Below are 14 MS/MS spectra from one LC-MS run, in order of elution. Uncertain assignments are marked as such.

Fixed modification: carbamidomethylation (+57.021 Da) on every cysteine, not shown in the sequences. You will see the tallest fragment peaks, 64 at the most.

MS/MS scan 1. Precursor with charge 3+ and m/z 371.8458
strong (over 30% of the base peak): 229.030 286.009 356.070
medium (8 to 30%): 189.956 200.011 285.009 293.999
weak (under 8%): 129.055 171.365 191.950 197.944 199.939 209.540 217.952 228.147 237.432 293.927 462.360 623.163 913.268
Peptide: unassigned

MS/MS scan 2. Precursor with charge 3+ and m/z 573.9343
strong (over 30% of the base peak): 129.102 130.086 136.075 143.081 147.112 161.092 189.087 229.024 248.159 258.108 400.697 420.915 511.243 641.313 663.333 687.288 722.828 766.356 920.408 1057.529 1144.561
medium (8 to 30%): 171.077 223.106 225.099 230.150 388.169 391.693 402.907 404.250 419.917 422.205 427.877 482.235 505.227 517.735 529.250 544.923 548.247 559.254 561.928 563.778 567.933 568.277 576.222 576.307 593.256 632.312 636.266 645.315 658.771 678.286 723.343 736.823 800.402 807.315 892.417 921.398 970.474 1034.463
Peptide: unknown

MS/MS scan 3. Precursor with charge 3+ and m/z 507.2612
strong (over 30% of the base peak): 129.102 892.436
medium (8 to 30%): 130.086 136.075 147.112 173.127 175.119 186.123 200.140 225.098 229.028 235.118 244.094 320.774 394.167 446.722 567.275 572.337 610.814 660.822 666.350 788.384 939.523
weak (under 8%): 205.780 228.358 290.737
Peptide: AKDQGKPEVGEYAK [high]
Calculated monoisotopic mass: 1518.7678 Da
Peaks accounted for: 147.11: y1; 567.28: y5; 892.44: y8; 446.72: y8 2+; 660.82: y12 2+; 200.14: b2; 129.10: y1-H2O; 130.09: y1-NH3; 136.08: immonium Y

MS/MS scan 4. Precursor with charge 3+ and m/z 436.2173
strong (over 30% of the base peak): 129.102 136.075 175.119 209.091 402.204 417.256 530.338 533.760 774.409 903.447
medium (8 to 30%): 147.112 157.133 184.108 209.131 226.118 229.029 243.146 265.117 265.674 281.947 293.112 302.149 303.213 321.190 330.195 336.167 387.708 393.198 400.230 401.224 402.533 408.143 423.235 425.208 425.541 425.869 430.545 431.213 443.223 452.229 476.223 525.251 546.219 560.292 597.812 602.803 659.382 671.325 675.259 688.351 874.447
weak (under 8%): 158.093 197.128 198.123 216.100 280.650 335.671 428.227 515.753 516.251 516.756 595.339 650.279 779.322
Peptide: unassigned
Some peaks fit a peptide that may have been co-isolated: NKYEDEINKR (3+, m/z 436.89): 175.12: y1; 243.15: b2; 303.21: y2; 417.26: y3; 530.34: y4; 650.28: b5; 659.38: y5; 774.41: y6; 779.32: b6

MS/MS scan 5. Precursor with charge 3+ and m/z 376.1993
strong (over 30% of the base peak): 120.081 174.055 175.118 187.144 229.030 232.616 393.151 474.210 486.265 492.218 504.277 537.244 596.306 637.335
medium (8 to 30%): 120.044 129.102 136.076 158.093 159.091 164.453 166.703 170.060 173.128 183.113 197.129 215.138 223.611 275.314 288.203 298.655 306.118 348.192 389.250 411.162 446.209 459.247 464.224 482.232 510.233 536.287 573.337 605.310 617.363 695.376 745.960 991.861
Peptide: EGHSVLESLR [high]
Calculated monoisotopic mass: 1125.5778 Da
Peaks accounted for: 175.12: y1; 288.20: y2; 504.28: y4; 617.36: y5; 411.16: b4; 510.23: b5; 158.09: y1-NH3; 486.27: y4-H2O; 306.12: b3-H2O; 393.15: b4-H2O; 492.22: b5-H2O; 605.31: b6-H2O; 482.23: a5

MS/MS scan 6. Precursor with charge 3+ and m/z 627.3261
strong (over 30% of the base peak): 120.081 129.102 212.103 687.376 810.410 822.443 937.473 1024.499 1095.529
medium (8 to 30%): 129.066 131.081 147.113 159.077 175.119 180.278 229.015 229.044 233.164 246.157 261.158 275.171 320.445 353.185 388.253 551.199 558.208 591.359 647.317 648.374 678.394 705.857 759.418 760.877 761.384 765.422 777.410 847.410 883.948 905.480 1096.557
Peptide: no confident match
Some peaks fit a peptide that may have been co-isolated: ASASDGSSFVVAR (2+, m/z 627.31): 159.08: b2; 175.12: y1; 246.16: y2; 591.36: y5; 678.39: y6; 765.42: y7; 822.44: y8; 937.47: y9; 1024.50: y10

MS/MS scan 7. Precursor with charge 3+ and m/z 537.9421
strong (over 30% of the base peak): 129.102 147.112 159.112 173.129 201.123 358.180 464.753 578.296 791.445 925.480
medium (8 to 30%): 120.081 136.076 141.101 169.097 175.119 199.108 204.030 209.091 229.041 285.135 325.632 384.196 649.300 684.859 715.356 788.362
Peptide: DKDLNTPLHLACSK [high]
Calculated monoisotopic mass: 1610.8086 Da
Peaks accounted for: 147.11: y1; 578.30: y5; 715.36: y6; 358.18: y6 2+; 925.48: y8; 684.86: y12 2+; 129.10: y1-H2O; 285.14: b5-NH3 2+

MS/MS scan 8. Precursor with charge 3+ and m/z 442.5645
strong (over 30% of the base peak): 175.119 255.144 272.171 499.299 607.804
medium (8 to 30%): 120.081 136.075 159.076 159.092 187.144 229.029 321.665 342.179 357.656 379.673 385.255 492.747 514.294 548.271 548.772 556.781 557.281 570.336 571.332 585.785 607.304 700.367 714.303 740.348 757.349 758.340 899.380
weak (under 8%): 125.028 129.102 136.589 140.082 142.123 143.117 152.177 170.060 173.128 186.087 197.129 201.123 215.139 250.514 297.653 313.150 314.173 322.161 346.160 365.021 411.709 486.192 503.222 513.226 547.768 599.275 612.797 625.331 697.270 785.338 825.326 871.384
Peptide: unassigned

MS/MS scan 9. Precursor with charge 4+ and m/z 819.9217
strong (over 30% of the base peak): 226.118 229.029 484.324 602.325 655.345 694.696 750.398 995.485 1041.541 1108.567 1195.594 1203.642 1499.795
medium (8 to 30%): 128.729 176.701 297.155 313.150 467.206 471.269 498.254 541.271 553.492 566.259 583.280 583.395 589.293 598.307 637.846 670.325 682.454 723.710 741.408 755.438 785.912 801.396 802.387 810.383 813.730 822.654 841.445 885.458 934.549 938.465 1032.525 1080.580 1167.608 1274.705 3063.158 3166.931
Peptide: unassigned

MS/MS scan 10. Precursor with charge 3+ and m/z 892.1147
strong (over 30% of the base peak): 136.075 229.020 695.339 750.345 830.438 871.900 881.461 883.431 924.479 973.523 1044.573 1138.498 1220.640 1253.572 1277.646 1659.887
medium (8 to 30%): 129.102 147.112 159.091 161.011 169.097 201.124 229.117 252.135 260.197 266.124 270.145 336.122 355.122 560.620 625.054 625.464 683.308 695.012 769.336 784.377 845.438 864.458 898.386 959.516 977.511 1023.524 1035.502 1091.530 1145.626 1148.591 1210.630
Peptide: VEDGAGTAGGTVPATIGPAQPFFKEEK [low]
Peaks accounted for: 147.11: y1; 924.48: y7; 1220.64: y10; 1277.65: y11; 1659.89: y15; 830.44: y15 2+; 229.12: b2; 129.10: y1-H2O; 1035.50: y8-NH3; 683.31: b8-H2O; 898.39: b11-H2O; 201.12: a2; 252.14: int(PAT-H2O); 270.15: int(PAT)

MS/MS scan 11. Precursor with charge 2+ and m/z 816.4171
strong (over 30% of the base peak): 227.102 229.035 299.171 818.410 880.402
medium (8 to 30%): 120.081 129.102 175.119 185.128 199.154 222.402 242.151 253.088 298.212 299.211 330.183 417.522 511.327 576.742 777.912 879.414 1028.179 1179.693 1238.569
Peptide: no reliable match

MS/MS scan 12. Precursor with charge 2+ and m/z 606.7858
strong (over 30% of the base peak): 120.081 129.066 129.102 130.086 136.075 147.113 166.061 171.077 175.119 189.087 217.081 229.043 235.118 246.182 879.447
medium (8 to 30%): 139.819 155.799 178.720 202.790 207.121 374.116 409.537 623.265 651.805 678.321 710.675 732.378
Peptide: not identified

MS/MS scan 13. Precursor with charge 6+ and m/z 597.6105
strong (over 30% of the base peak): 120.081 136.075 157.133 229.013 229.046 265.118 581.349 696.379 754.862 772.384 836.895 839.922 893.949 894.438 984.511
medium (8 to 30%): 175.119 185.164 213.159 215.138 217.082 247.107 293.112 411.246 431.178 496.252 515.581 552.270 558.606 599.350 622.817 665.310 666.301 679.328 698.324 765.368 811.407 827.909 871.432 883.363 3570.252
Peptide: unidentified

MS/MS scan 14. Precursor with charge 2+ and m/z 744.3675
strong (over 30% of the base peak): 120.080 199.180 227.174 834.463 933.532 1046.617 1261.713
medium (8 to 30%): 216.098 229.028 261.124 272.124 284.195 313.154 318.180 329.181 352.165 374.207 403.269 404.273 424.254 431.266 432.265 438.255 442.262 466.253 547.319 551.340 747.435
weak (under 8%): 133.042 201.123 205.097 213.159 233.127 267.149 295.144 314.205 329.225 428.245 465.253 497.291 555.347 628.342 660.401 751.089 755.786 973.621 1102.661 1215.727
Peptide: not identified
Some peaks fit a peptide that may have been co-isolated: LISQIVSSITASLR (2+, m/z 744.44): 227.17: b2; 314.21: b3; 547.32: y5; 555.35: b5; 660.40: y6; 747.44: y7; 834.46: y8; 933.53: y9; 1046.62: y10; 1261.71: y12

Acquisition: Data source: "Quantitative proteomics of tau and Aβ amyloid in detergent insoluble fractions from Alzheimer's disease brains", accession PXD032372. The biological source of the sample is Homo sapiens. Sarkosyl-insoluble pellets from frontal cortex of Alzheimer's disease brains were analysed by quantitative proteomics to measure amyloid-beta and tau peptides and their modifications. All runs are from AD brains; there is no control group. The sample: material: frontal cortex; clinical group: Alzheimer's disease. Enzyme: trypsin. Run on Orbitrap Eclipse, fragmented with HCD.